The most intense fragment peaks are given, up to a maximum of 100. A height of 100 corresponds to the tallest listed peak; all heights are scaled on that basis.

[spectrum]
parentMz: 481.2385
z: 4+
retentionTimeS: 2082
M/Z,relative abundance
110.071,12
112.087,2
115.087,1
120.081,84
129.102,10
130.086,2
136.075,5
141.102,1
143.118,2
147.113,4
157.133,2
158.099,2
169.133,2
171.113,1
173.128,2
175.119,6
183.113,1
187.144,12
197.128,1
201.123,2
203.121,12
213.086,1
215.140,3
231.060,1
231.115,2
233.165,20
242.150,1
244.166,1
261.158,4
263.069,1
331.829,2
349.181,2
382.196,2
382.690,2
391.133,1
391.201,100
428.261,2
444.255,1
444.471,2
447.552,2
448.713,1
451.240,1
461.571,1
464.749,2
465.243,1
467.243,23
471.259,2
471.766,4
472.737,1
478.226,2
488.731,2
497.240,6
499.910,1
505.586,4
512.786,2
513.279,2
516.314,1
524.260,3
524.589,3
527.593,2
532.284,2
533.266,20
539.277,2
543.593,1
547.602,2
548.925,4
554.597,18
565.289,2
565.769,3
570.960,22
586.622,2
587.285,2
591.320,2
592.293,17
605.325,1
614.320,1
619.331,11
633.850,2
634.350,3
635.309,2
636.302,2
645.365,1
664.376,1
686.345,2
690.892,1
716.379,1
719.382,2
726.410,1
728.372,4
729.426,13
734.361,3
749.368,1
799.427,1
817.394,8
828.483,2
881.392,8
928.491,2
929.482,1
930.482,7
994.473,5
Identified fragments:
y(1) 175.119
y(3) 349.181
y(4) 478.226
y(6)++ 391.201
y(7)++ 448.713
y(8)++ 497.240
y(8)+++ 331.829
y(9)++ 565.769
y(11)+++ 467.243
y(12)+++ 505.586
y(13)+++ 554.597
y(14)+++ 592.293
y(14)++++ 444.471
b(2) 261.158
b(5) 636.302
y(6)-H2O++ 382.196
y(6)-NH3++ 382.690
y(8)-NH3++ 488.731
y(10)-NH3++ 635.309
y(12)-NH3++ 749.368
a(2) 233.165
internal-PD 213.086
internal-M(ox)D 263.069
H immonium 110.071
R-NH3 immonium 112.087
F immonium 120.081
Possible peptides:
  FLM(ox)DLRHPDFRESSR	0.99
Modified residues: oxidation on M3
Elemental formula: C83H128N26O25S
Monoisotopic mass: 1920.9265 Da
Intensity explained: 57%
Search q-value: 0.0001
Protein: Isoform 2 of Syntaxin-binding protein 1 (STXBP1, P61764-2)
Location: 578-592
Precursor neutral mass: 1920.925 Da

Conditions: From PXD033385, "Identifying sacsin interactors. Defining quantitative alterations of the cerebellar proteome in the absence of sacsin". The study covers Homo sapiens and Mus musculus. Conditions of this sample: strain: C57BL/6; material: cerebellum; genotype: Sacs knockout; extract: whole tissue lysate (8 M urea); method: Orbitrap Exploris 480. Digestion was done with trypsin. Spectra were acquired by HCD fragmentation.